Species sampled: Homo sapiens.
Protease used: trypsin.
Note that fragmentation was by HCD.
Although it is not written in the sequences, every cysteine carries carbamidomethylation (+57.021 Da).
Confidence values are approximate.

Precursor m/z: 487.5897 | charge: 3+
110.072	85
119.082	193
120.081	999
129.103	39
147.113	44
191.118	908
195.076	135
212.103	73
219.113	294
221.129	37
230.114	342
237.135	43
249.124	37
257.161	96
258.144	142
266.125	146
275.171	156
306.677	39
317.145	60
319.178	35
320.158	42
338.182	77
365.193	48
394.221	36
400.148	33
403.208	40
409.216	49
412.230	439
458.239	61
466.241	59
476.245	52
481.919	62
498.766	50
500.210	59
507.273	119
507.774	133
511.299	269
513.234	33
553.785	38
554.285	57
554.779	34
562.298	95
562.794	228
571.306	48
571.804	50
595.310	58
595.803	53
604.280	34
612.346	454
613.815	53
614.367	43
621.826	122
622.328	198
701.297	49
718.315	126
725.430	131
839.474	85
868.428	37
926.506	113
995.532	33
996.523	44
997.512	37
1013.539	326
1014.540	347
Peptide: AFTQSSNLTVHQK 0.99
PTMs: none; Chemical formula: C63H101N19O21; Share of listed intensity explained: 82%; Bonds covered: 11 of 12; Protein: Zinc finger protein 35 (ZNF35, P13682); Protein's organism: Homo sapiens; Order not fixed by the main ion series: A1-F2
Interpreted peaks:
147.113: y1
275.171: y2
412.230: y3
511.299: y4
612.346: y5
306.677: y5²⁺
725.430: y6
839.474: y7
926.506: y8
1013.539: y9
507.273: y9²⁺
571.306: y10²⁺
621.826: y11²⁺
219.113: b2
320.158: b3
129.103: y1-H2O
257.161: y2-H2O
258.144: y2-NH3
394.221: y3-H2O
995.532: y9-H2O
562.298: y10-H2O²⁺
562.794: y10-NH3²⁺
718.315: b7-H2O
191.118: a2
212.103: internal TQ-H2O
221.129: internal FT-CO
230.114: internal TQ
237.135: internal VH
249.124: internal FT
266.125: internal HQ
317.145: internal TQS
338.182: internal TVH
365.193: internal VHQ
466.241: internal TVHQ
110.072: immonium H
120.081: immonium F
507.774: y9²⁺ M+1
571.804: y10²⁺ M+1
1014.540: y9 M+1